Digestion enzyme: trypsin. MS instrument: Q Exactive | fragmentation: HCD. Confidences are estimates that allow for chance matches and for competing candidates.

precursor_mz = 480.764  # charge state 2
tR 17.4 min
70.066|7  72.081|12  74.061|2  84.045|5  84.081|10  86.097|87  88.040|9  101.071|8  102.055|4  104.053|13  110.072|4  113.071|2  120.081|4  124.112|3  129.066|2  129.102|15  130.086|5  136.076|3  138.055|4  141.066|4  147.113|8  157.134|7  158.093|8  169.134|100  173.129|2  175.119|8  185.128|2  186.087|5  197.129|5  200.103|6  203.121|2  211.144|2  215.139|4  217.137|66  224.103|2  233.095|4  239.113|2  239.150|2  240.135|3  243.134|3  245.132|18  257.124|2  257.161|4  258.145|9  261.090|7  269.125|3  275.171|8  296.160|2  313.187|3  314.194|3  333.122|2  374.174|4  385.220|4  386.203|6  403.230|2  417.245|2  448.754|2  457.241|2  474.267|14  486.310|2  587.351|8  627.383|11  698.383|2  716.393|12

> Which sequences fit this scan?
LMEIAQQK
Reliability: confident, 99%

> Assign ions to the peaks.
imm(L/I) (86.097) | a2 (217.137) | b2 (245.132) | y1-H2O (129.102) | y4 (474.267) | imm(M) (104.053) | y6 (716.393) | imm(K-NH3) (84.081) | y2-NH3 (258.145) | y5 (587.351) | imm(Q) (101.071) | y2 (275.171) | y1 (147.113) | internal-IA-CO (157.134) | internal-ME (261.090) | internal-AQ (200.103) | y3-NH3 (386.203) | imm(E-H2O) (84.045) | y1-NH3 (130.086) | b3 (374.174) | imm(E) (102.055) | internal-ME-CO (233.095) | internal-EI-CO (215.139) | y2-H2O (257.161) | y3-H2O (385.220) | internal-IAQ (313.187) | internal-EI (243.134) | y3 (403.230) | y6-H2O (698.383) | internal-IA (185.128) | internal-QQ (257.124) | y4-NH3 (457.241)